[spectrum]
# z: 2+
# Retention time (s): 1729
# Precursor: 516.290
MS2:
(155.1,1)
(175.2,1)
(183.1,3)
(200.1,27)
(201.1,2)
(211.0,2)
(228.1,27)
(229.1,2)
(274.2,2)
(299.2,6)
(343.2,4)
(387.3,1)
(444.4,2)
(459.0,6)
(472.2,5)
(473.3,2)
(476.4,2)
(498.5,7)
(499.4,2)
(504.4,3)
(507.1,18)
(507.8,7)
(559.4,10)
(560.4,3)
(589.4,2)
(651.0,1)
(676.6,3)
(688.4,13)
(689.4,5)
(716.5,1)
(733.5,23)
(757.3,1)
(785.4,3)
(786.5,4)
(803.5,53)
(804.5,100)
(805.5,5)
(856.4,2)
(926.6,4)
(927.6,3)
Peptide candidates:
#1 NIAGSIETVK	99%
PTMs: none | Theoretical neutral mass: 1030.5659 Da | Explained intensity: 58% | Cleavages seen: 5 of 9 | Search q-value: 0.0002 | Measured neutral mass: 1030.565 Da
Annotation: 476.4 -> y4 | 589.4 -> y5 | 676.6 -> y6 | 733.5 -> y7 | 804.5 -> y8 | 228.1 -> b2 | 299.2 -> b3 | 211.0 -> b2-NH3 | 200.1 -> a2 | 507.1 -> parent-H2O++ | 805.5 -> y8 iso1

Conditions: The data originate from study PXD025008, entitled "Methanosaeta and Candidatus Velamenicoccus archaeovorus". Recorded for this sample: run type: fraction series; organism: Methanosaeta and Candidatus Velamenicoccus archaeovorus (enrichment culture); material: cells; medium: methanogenic medium with limonene as carbon source; extract: 10 000 S pellet (10kS cells); fraction: gel slice 02. Protease used: trypsin. Data were collected with CID fragmentation on LTQ Orbitrap Velos. MS2 resolution: low (0.5 m/z tolerance).